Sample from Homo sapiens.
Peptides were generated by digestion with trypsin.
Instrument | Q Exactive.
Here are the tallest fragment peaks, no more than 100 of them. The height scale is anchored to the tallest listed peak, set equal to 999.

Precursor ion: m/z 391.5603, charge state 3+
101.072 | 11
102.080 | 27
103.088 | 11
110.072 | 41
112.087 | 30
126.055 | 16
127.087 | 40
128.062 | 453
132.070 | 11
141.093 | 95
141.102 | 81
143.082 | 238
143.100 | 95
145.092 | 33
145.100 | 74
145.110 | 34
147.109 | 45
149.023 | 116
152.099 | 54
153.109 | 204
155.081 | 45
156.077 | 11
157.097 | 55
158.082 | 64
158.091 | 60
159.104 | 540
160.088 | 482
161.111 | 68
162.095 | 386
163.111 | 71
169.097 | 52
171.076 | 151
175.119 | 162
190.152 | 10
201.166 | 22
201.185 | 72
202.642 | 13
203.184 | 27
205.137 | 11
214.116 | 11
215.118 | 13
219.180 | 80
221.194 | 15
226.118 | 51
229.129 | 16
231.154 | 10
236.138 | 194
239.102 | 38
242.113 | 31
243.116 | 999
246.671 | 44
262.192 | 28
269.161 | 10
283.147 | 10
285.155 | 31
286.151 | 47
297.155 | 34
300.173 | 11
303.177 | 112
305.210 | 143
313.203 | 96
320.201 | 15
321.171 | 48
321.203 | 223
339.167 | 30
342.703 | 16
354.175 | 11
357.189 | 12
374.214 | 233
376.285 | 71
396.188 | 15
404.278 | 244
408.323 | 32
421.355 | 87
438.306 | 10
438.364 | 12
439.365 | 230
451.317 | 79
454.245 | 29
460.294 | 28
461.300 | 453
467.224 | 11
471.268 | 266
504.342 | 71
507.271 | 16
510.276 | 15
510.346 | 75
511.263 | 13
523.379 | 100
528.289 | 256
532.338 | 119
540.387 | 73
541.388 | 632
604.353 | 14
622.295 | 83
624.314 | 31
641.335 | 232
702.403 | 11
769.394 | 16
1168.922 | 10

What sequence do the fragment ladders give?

Precursor (3+) at m/z 391.5603: neutral mass 1171.659 Da.

y ions: C-terminus first, starting mass water plus a proton (19.018):
y1 175.119: +156.101 = R
y(n) 303.177: +128.058 = a gap that could be Q, or A + G
y(n) 374.214: +71.037 = A
y(n) 471.268: +97.054 = P
y(n) 528.289: +57.021 = G
y(n) 641.335: +113.046 = P(+15.99)
y(n) 769.394: +128.059 = a gap that could be Q, or A + G
Beyond the last y ion, up to the whole peptide (MH+): 403.27 = V with the terminal +304.21

b ladder as read from the N-terminus, with a proton (1.007) as the base:
b1 404.278: +403.271 = V with the terminal +304.21
b2 461.300: +57.022 = G
b3 532.338: +71.038 = A
b(n) 702.403: +170.065 = an open gap

Sequence with mass gaps: (itraq8)-VGAP(ox)GPA{128.058}R.

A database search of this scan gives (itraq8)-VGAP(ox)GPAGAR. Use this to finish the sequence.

128.058 Da is GA, whose residues add up to 128.059.
Its calculated mass is 1171.662 Da, and the precursor gives 1171.659.

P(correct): 0.90
Assigned peaks: immonium R-17 = 112.09 | y1-17 = 158.09 | y1 = 175.12 | internal-GPA = 226.12 | y2-17 = 229.13 | y5^2 = 236.14 | internal-GAP(ox) = 242.11 | y3-17 = 286.15 | internal-PAGA = 297.16 | y3 = 303.18 | tag ion = 305.21 | y7^2 = 321.17 | internal-AP(ox)GP = 339.17 | y4-17 = 357.19 | y4 = 374.21 | a1 = 376.29 | internal-P(ox)GPAG = 396.19 | b1 = 404.28 | y5-17 = 454.25 | b2 = 461.30 | internal-P(ox)GPAGA = 467.22 | y5 = 471.27 | a3 = 504.34 | y6-17 = 511.26 | y6 = 528.29 | b3 = 532.34 | y7-17 = 624.31 | y7 = 641.34 | b5 = 702.40 | y9 = 769.39